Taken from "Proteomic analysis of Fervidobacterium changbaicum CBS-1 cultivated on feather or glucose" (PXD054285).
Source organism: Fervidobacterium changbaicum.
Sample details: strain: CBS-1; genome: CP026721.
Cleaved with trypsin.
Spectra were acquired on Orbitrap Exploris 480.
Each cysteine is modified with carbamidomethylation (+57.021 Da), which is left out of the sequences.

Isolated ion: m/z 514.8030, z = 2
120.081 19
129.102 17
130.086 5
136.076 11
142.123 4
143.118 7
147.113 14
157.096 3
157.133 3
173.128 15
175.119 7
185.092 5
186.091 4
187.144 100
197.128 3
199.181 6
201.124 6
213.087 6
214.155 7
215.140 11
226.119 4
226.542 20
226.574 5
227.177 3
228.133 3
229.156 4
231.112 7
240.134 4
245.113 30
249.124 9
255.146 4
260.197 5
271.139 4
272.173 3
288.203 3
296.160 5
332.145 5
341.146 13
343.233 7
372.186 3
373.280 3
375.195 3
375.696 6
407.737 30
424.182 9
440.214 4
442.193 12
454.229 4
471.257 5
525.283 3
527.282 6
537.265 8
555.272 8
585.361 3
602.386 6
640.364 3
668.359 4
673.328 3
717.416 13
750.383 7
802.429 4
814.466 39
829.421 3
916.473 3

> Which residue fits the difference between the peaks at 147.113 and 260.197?
The residue matching the gap of 113.084 is leucine or isoleucine (L/I), residue mass 113.084.

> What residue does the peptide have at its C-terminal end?
Lysine [K].

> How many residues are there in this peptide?
Residue count: 9.

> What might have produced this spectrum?
TIPDQTILK
Probability: 99%

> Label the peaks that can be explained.
y1-H2O (129.102); y1-NH3 (130.086); y1 (147.113); int(PD-CO) (185.092); a2 (187.144); b2-H2O (197.128); int(IL-CO) (199.181); int(PD) (213.087); b2 (215.140); int(IL) (227.177); y4-NH3²⁺ (229.156); y2 (260.197); int(PDQ) (341.146); y3 (373.280); y7²⁺ (407.737); int(PDQT) (442.193); int(IPDQ) (454.229); a5 (527.282); b5-H2O (537.265); b5 (555.272); y5-NH3 (585.361); y5 (602.386); int(PDQTIL) (668.359); y6 (717.416); y7 (814.466)

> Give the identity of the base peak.
m/z 187.144 is identified as a2, representing the first 2 residues (TI), charge 1+, minus CO.

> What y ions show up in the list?
y1, y2, y3, y5, y6 and y7.